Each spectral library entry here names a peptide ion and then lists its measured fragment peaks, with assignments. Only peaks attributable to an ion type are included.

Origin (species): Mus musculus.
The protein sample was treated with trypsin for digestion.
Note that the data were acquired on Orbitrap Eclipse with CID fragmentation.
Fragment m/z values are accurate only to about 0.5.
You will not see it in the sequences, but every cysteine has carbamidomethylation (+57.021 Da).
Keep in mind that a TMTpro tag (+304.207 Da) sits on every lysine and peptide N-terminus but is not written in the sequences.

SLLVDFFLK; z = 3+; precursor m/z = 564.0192
356.3 6 <y3 2+>;
359.2 7 <b4 2+>;
416.8 14 <b5 2+>;
451.3 100 <y1>;
452.4 10 <y1 isotope>;
490.2 40 <b6 2+>;
547.2 10 <y2-NH3>;
555.0 16 <b7-H2O 2+>;
618.3 6 <b3>;
620.6 82 <b8 2+>;
711.5 10 <y3>;
832.6 31 <b5>;
979.5 15 <b6>
Estimated probability: 99%

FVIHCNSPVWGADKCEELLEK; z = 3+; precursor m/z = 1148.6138
451.3 24 <y1>;
538.4 25 <b6 2+>;
551.4 25 <b2>;
580.4 28 <y2>;
693.5 26 <y3>;
801.5 41 <b4 or b11 2+>;
829.1 100 <y8 2+>;
1044.0 36 <y12 2+>;
1075.5 24 <b6>;
1320.1 42 <b17 2+>;
1376.6 34 <b18 2+>;
1390.9 29 <y18 2+>;
1432.9 43 <b19 2+>;
1657.2 23 <y8>;
1787.8 22 <b13>
Estimated probability: 99%